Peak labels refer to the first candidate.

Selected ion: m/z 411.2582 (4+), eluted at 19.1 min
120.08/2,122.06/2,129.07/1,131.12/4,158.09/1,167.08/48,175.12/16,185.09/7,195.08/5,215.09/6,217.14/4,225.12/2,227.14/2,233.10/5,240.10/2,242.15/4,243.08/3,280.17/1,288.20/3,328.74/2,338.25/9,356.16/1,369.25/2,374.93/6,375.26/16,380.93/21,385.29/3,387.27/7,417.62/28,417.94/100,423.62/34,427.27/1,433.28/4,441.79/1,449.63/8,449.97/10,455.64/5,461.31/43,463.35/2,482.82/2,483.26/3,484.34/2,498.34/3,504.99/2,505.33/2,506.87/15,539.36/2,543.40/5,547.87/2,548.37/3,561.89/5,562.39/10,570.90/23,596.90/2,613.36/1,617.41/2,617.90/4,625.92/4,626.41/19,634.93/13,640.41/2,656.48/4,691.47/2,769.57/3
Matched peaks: 158.09 -> y1-NH3+, 175.12 -> y1+, 233.10 -> a2+, 242.15 -> int(LQ), 243.08 -> b2-H2O+, 288.20 -> y2+, 328.74 -> y5++, 338.25 -> y8+++, 356.16 -> b3-H2O+, 380.93 -> y9+++, 385.29 -> y6++, 387.27 -> y3+, 423.62 -> y10+++, 461.31 -> y11+++, 463.35 -> y7++, 504.99 -> y12+++, 505.33 -> y12+++ isotope, 506.87 -> y8++, 543.40 -> y4+, 561.89 -> y9-H2O++, 562.39 -> y9-NH3++, 570.90 -> y9++, 625.92 -> y10-H2O++, 626.41 -> y10-NH3++, 634.93 -> y10++, 656.48 -> y5+, 691.47 -> y11++, 769.57 -> y6+
Proposed sequence: EMLQQSK(+28.03)ILK(+28.03)VIR
Certainty: fairly confident, 90%
Could also be: none
PTMs: dimethylation on K7 and dimethylation on K10 | Theoretical neutral mass: 1641.0011 Da | Precursor mass error: +1.6 ppm | Bonds covered: 12 of 12 | Precursor neutral mass: 1641.004 Da

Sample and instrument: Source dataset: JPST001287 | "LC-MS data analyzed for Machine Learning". Derived from Mus musculus. The digesting enzyme was trypsin. Instrument of acquisition: Q Exactive.